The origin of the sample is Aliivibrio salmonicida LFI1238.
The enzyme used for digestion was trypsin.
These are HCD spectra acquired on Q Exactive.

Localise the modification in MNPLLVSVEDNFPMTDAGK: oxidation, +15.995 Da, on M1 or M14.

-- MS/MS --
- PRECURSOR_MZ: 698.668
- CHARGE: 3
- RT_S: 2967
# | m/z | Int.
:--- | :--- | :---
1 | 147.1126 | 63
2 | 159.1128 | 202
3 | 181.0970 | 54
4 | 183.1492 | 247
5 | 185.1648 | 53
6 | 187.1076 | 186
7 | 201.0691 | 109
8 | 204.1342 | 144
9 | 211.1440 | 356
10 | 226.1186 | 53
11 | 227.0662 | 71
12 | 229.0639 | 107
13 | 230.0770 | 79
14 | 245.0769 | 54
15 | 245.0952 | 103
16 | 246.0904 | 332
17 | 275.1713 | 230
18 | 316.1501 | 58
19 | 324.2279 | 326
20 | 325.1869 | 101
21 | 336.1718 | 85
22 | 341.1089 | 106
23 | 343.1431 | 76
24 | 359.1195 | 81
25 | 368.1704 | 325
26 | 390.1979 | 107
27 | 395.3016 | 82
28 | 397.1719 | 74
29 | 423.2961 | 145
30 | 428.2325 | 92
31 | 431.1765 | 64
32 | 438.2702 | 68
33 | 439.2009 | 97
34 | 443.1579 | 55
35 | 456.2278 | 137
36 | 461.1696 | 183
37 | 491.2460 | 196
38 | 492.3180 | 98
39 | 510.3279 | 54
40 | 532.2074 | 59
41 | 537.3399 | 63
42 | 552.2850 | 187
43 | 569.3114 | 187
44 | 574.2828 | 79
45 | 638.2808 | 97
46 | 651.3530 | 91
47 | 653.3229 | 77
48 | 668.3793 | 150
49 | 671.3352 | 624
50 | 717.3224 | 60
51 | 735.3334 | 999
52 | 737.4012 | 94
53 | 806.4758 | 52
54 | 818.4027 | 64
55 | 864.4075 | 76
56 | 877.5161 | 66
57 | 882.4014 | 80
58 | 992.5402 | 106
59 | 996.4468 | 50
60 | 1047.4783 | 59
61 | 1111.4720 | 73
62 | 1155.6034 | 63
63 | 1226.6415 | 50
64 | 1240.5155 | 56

b2 at 246.0904, y7^2+ at 368.1704 and y7 at 735.3334: consistent with M14, not with M1. The site is M14, that is, MNPLLVSVEDNFPM(ox)TDAGK.

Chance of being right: 99%
Marked peaks:
147.1126 y1
183.1492 internal-PL-28
187.1076 y2-17
204.1342 y2
211.1440 internal-PL
227.0662 internal-ED-18
229.0639 b2-17
230.0770 internal-DN
245.0769 internal-ED
245.0952 internal-PM(ox)
246.0904 b2
275.1713 y3
316.1501 internal-SVE
324.2279 internal-PLL
325.1869 internal-NPL
336.1718 y7-64^2+
341.1089 internal-EDN-18
343.1431 b3
359.1195 internal-EDN
368.1704 y7^2+
390.1979 y4
423.2961 internal-PLLV
428.2325 a4
431.1765 internal-SVED
438.2702 internal-NPLL
439.2009 b4-17
456.2278 b4
461.1696 internal-PM(ox)TD
491.2460 y5
510.3279 internal-PLLVS
532.2074 internal-PM(ox)TDA
552.2850 b5-17
569.3114 b5
574.2828 y6-64
638.2808 y6
651.3530 b6-17
668.3793 b6
671.3352 y7-64
717.3224 y7-18
735.3334 y7
737.4012 b7-18
818.4027 y8-64
882.4014 y8
996.4468 y9
1047.4783 y10-64
1111.4720 y10
1240.5155 y11